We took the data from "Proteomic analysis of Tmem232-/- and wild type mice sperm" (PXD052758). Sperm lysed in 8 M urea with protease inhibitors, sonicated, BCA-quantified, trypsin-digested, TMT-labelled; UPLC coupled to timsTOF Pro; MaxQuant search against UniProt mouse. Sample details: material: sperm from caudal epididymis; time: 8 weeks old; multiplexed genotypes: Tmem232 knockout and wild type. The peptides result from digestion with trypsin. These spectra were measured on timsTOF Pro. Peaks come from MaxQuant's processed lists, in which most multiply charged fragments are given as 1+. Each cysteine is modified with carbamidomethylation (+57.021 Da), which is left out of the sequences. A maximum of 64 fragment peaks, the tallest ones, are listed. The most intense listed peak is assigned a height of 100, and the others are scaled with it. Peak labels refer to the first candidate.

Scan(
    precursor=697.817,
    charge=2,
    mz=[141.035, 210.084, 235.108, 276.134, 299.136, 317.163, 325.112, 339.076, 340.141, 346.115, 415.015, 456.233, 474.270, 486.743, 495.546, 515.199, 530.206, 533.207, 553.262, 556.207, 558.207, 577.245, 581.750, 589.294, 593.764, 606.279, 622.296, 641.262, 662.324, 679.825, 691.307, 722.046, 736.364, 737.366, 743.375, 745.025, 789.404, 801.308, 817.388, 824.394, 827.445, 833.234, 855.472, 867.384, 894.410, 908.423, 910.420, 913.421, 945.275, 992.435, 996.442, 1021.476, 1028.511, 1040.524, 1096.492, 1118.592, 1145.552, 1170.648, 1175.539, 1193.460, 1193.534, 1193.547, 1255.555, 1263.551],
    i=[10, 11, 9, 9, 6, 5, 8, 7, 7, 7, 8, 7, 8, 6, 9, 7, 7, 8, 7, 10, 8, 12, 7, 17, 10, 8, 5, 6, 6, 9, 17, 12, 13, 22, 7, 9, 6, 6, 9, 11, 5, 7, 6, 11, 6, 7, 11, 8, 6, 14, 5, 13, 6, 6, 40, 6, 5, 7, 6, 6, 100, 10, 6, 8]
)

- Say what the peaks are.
  474.270 (y4); 589.294 (y5); 736.364 (y6); 910.420 (y8); 1096.492 (y10); 1193.547 (y11); 299.136 (b3); 1175.539 (y11-H2O)

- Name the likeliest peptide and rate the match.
  #1 SNPGESSFDLADR (prob. 0.99)